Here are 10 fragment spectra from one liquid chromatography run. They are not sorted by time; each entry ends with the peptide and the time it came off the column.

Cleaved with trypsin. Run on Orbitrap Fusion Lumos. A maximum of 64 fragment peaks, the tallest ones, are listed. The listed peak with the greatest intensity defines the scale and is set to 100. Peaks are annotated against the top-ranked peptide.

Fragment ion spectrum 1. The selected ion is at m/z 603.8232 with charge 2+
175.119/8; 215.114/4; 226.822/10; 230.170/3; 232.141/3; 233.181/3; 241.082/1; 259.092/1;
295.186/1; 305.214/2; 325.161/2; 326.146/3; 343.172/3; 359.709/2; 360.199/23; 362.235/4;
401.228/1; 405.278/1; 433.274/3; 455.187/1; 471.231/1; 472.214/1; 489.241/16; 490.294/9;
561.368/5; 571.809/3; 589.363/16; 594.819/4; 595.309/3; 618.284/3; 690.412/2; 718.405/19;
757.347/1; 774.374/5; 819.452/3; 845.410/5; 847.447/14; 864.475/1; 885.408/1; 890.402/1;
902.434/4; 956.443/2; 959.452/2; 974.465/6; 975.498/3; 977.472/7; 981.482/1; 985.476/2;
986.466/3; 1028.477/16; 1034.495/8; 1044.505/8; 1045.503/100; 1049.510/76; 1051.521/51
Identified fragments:
mz,ion
175.119,y1 +R
232.141,y2 +G
360.199,y3 +Q
489.241,y4 +E
618.284,y5 +E
774.374,y7 +GV
845.410,y8 +A
362.235,b1 +[TMTpro]-G
433.274,b2 +A
490.294,b3 +G
589.363,b4 +V
718.405,b5 +E
847.447,b6 +E
975.498,b7 +Q
215.114,y2-NH3
343.172,y3-NH3
471.231,y4-H2O
472.214,y4-NH3
757.347,y7-NH3
405.278,a2
561.368,a4
690.412,a5
819.452,a6
594.819,p-H2O++
595.309,p-NH3++
305.214,intact tag
Call: [TMTpro]-GAGVEEQGR (0.99)
Recorded at 25.7 min

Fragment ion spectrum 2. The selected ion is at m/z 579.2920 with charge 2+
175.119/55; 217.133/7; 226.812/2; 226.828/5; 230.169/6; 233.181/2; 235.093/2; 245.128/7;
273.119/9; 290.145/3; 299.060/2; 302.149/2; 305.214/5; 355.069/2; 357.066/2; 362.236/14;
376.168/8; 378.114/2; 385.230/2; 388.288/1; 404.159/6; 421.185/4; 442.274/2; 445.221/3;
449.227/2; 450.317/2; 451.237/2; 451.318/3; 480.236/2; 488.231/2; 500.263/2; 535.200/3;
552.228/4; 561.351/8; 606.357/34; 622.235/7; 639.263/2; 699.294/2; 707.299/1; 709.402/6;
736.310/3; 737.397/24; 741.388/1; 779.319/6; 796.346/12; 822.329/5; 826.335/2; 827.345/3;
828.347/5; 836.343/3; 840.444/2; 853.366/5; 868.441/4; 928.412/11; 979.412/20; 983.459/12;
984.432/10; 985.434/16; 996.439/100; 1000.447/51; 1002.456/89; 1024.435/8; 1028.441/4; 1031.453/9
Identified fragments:
mz,ion
175.119,y1 +R
290.145,y2 +D
421.185,y3 +M
552.228,y4 +M
699.294,y5 +F
796.346,y6 +P
362.236,b1 +[TMTpro]-G
606.357,b3 +PF
737.397,b4 +M
868.441,b5 +M
983.459,b6 +D
273.119,y2-NH3
404.159,y3-NH3
535.200,y4-NH3
779.319,y6-NH3
709.402,a4
840.444,a5
376.168,PFM internal
378.114,MMD internal
622.235,PFMMD internal
305.214,intact tag
Call: [TMTpro]-GPFMMDR (0.99)
Recorded at 60.0 min

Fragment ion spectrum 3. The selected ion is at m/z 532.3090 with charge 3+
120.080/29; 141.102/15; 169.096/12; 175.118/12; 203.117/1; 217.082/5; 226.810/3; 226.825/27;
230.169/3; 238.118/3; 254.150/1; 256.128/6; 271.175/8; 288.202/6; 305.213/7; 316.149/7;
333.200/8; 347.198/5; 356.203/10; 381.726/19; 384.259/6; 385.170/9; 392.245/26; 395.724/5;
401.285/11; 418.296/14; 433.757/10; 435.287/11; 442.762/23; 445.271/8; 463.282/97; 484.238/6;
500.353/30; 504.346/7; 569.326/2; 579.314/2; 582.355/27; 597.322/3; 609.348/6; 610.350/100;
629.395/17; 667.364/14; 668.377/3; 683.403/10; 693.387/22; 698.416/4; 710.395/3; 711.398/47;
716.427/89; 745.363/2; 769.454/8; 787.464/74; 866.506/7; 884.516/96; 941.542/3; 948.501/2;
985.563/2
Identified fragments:
mz,ion
175.118,y1 +R
288.202,y2 +L
401.285,y3 +L
500.353,y4 +V
629.395,y5 +E
716.427,y6 +S
787.464,y7 +A
884.516,y8 +P
442.762,y8++
985.563,y9 +T
392.245,b1 +[TMTpro]-S
463.282,b2 +A
610.350,b3 +F
711.398,b4 +T
271.175,y2-NH3
384.259,y3-NH3
698.416,y6-H2O
769.454,y7-H2O
866.506,y8-H2O
433.757,y8-H2O++
445.271,b2-H2O
693.387,b4-H2O
948.501,b7-H2O
435.287,a2
582.355,a3
683.403,a4
141.102,PA-CO internal
169.096,PA internal
217.082,SE internal
238.118,PAS-H2O internal
256.128,PAS internal
316.149,SEV internal
385.170,PASE internal
484.238,PASEV internal
597.322,PASEVL internal
120.080,immonium F
305.213,intact tag
Call: [TMTpro]-SAFTPASEVLLR (0.99)
Recorded at 74.5 min

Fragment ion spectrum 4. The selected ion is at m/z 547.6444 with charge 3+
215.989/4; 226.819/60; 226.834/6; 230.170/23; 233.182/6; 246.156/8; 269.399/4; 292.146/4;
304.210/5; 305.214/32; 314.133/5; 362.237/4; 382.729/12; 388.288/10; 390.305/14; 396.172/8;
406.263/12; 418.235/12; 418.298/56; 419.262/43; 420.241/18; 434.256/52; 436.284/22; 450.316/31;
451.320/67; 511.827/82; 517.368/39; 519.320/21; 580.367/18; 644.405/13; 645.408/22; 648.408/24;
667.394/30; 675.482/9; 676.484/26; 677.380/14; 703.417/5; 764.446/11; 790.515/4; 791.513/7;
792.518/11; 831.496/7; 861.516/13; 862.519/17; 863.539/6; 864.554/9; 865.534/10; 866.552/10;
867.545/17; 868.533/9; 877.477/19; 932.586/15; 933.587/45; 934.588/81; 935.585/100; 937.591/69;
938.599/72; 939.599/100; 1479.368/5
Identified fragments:
mz,ion
451.320,y1 +K[TMTpro]
580.367,y2 +E
667.394,y3 +S
764.446,y4 +P
382.729,y4++
418.298,b1 +[TMTpro]-L
517.368,b2 +V
648.408,b3 +M
877.477,b5 +ND
390.305,a1
305.214,intact tag
Call: [TMTpro]-LVMNDPSEK[TMTpro] (0.99)
Recorded at 58.5 min

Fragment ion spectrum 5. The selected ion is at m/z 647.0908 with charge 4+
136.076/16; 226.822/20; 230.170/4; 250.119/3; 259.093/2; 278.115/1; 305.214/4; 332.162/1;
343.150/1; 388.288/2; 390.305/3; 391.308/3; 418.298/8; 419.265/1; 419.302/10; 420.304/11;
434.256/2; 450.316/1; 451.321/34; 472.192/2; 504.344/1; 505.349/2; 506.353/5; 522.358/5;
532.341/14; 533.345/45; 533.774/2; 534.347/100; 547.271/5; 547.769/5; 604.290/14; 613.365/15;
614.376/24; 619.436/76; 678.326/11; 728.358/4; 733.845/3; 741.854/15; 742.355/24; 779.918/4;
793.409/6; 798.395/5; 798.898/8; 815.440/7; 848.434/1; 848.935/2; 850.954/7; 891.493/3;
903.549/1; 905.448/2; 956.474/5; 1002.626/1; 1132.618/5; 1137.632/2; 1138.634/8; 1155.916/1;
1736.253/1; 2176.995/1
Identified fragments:
mz,ion
451.321,y1 +K[TMTpro]
891.493,y4 +NYY
815.440,y10++
434.256,b1 +[TMTpro]-E
793.409,b4 +VME
956.474,b5 +Y
547.271,b6++ +H
604.290,b7++ +N
741.854,b9++ +FQ
798.395,b10++ +L
136.076,immonium Y
305.214,intact tag
547.769,b6++ M+1
742.355,b9++ M+1
798.898,b10++ M+1
Call: [TMTpro]-EVMEYHNFQLVNYYK[TMTpro] (0.99)
Recorded at 76.0 min

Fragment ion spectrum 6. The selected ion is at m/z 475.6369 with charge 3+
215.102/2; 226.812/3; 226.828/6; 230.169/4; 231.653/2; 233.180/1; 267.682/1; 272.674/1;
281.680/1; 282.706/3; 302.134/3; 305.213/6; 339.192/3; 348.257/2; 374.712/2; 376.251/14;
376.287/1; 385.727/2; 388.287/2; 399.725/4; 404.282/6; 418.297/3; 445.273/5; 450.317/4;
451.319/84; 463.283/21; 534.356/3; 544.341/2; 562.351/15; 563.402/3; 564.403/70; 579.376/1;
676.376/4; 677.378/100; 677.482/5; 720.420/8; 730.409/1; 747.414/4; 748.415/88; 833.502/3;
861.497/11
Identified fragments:
mz,ion
451.319,y1 +K[TMTpro]
564.403,y2 +L
282.706,y2++
677.482,y3 +I
376.251,b1 +[TMTpro]-A
463.283,b2 +S
562.351,b3 +V
677.378,b4 +D
748.415,b5 +A
861.497,b6 +I
445.273,b2-H2O
544.341,b3-H2O
730.409,b5-H2O
348.257,a1
534.356,a3
720.420,a5
833.502,a6
215.102,VD internal
302.134,SVD internal
305.213,intact tag
Call: [TMTpro]-ASVDAILK[TMTpro] (0.99)
Recorded at 68.0 min

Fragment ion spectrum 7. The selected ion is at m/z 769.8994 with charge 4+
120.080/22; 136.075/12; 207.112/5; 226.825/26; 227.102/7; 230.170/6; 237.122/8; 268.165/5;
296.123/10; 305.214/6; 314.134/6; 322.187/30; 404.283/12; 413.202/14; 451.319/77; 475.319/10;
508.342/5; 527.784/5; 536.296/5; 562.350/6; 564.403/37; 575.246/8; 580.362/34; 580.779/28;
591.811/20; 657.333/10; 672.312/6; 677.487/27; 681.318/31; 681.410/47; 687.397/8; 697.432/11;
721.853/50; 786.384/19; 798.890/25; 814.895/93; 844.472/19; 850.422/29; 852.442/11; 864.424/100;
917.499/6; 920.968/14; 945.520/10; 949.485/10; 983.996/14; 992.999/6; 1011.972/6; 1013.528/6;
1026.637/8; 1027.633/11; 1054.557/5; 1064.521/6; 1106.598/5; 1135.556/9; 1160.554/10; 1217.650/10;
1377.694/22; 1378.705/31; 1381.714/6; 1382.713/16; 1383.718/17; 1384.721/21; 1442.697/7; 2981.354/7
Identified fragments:
mz,ion
451.319,y1 +K[TMTpro]
580.362,y2 +E
681.410,y3 +T
844.472,y4 +Y
945.520,y5 +T
1160.554,b6
580.779,b6++
681.318,b8++ +NS
786.384,b10++ +PL
814.895,b11++ +G
864.424,b12++ +V
920.968,b13++ +I
949.485,b14++ +G
992.999,b15++ +S
562.350,y2-H2O
672.312,b8-H2O++
983.996,b15-H2O++
268.165,PLG internal
120.080,immonium F
136.075,immonium Y
305.214,intact tag
Call: [TMTpro]-YRYEEDNSPLGVIGSFTYTEK[TMTpro] (0.99)
Recorded at 83.6 min

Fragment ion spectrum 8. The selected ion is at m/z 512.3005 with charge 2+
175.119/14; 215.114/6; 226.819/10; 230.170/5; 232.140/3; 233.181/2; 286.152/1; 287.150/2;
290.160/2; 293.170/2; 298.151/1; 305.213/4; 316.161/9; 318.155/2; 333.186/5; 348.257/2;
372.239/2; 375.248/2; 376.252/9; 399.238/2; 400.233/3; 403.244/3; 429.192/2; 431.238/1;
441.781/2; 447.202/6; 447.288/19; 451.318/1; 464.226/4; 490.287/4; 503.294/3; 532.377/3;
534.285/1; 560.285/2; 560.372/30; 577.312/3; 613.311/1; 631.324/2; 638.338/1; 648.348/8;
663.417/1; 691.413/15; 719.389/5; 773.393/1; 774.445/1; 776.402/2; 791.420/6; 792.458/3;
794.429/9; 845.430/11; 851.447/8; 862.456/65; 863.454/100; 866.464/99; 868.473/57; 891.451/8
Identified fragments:
mz,ion
175.119,y1 +R
232.140,y2 +G
333.186,y3 +T
464.226,y4 +M
577.312,y5 +I
648.348,y6 +A
376.252,b1 +[TMTpro]-A
447.288,b2 +A
560.372,b3 +I
691.413,b4 +M
792.458,b5 +T
215.114,y2-NH3
316.161,y3-NH3
447.202,y4-NH3
560.285,y5-NH3
631.324,y6-NH3
774.445,b5-H2O
348.257,a1
532.377,a3
663.417,a4
503.294,p-H2O++
305.213,intact tag
Call: [TMTpro]-AAIMTGR (0.99)
Recorded at 43.4 min

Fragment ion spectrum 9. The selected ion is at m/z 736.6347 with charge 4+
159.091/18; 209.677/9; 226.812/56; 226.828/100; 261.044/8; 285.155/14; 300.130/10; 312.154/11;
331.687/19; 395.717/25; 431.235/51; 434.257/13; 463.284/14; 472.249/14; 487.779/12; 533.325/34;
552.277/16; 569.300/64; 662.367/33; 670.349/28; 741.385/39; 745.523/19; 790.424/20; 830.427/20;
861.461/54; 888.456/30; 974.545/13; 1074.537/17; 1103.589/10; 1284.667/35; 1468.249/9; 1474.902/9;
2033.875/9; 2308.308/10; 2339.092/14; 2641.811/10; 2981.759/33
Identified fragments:
mz,ion
472.249,y4
569.300,y5 +P
285.155,y5++
670.349,y6 +T
741.385,y7 +A
888.456,y8 +F
1074.537,y9 +W
1284.667,y11 +PI
434.257,b1 +[TMTpro]-E
533.325,b2 +V
662.367,b3 +E
790.424,b4 +Q
861.461,b5 +A
974.545,b6 +L
1103.589,b7 +E
552.277,y5-NH3
300.130,NNA internal
159.091,immonium W
Call: [TMTpro]-EVEQALESAVNNAPIWFATPPAER (0.99)
Recorded at 91.9 min

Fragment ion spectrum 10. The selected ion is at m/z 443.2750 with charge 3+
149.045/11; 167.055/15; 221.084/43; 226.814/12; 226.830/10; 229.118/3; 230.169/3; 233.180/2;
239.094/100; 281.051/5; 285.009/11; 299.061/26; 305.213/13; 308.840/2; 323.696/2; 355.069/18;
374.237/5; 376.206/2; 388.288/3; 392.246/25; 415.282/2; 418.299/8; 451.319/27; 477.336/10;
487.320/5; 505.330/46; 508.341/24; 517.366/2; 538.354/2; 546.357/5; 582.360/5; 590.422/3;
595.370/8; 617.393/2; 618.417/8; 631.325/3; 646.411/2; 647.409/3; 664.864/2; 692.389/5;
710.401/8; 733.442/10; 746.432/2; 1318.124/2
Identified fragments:
mz,ion
451.319,y1 +K[TMTpro]
508.341,y2 +G
595.370,y3 +S
710.401,y4 +D
392.246,b1 +[TMTpro]-S
505.330,b2 +L
618.417,b3 +I
733.442,b4 +D
692.389,y4-H2O
487.320,b2-H2O
477.336,a2
590.422,a3
305.213,intact tag
Call: [TMTpro]-SLIDSGK[TMTpro] (0.98)
Recorded at 54.1 min